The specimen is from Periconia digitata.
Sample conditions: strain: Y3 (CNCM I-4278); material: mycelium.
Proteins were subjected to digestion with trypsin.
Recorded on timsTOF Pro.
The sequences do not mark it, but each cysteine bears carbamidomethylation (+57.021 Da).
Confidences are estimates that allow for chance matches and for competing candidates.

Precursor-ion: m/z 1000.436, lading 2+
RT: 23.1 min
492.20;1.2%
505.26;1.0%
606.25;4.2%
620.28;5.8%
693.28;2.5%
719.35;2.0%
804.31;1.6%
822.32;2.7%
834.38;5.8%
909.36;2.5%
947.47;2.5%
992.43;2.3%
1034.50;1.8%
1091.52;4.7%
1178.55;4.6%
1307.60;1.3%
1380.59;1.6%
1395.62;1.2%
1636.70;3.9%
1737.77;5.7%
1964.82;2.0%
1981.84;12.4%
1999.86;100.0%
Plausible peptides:
1. DFTQNSESGSLDVDQETK	very strong
Elemental formula: C81H126N22O37
Calculated mass: 1998.8654 Da
Matched intensity: 90%
Backbone bonds with an ion: 13 of 17
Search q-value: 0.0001
Source protein: 40S ribosomal protein S17 (PDIGIT_LOCUS10593, A0A9W4UMB0)
Precursor neutral mass: 1998.857 Da
Peptide ends: one end was not made by the enzyme
Order not fixed by the main ion series: D1-F2, Q15-K18
Marked peaks:
prec: 1999.86
y5: 620.28
y7: 834.38
y16: 1737.77
y10: 1091.52
y11: 1178.55
b5: 606.25
y15: 1636.70
b7: 822.32
b6: 693.28
y8: 947.47
b8: 909.36
y6: 719.35
y9: 1034.50
b13: 1380.59
b7-H2O: 804.31
y12: 1307.60
b4: 492.20
y4: 505.26